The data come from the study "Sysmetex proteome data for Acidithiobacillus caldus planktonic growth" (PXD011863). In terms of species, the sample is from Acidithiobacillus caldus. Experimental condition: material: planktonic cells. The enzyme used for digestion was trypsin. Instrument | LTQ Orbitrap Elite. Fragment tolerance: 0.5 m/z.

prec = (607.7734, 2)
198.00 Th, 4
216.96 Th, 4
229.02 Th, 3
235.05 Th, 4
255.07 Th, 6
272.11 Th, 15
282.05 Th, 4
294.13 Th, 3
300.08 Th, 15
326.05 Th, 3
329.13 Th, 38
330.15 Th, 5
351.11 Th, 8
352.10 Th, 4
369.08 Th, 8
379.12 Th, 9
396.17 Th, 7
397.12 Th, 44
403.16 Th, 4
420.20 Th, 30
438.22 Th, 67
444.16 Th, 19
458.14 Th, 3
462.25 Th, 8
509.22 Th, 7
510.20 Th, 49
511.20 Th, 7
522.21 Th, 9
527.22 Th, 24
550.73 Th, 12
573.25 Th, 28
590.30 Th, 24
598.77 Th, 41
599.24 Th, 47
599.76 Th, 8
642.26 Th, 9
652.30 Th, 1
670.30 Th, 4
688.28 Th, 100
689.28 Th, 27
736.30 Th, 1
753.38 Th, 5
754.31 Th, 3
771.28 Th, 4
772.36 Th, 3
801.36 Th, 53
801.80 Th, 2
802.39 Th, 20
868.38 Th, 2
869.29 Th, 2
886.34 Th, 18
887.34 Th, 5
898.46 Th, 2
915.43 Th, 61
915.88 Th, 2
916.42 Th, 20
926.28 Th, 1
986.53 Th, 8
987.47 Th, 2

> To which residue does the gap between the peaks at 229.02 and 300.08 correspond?
The gap is 71.06, which matches alanine (A), residue mass 71.04.

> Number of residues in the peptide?
13 residues long.

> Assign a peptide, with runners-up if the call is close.
  GGGGANLDEDGPR [0.99]

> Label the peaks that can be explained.
y6 (688.28) | y8 (915.43) | y7 (801.36) | b7-NH3 (510.20) | b6-NH3 (397.12) | p-H2O^2 (598.77) | y3 (329.13) | y5 (573.25) | y6 isotope (689.28) | b7 (527.22) | y4 (444.16) | b10 (886.34) | b5 (300.08) | y2 (272.11) | y11^2 (550.73) | b8 (642.26) | y10^2 (522.21) | y9 (986.53) | b6-H2O (396.17) | b7-NH3 isotope (511.20) | b7-H2O (509.22) | y2-NH3 (255.07) | b10 isotope (887.34) | b9-H2O (753.38) | y6-H2O (670.30) | b5-H2O (282.05) | b9 (771.28) | b4 (229.02) | y9 isotope (987.47) | b10-H2O (868.38) | y8-NH3 (898.46) | b11-NH3 (926.28)

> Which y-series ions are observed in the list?
y2, y3, y4, y5, y6, y7, y8, y9, y10 and y11.

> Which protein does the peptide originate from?
Single-stranded DNA-binding protein (BAE27_01465, A0A1E7YQP3), residues 111 to 123.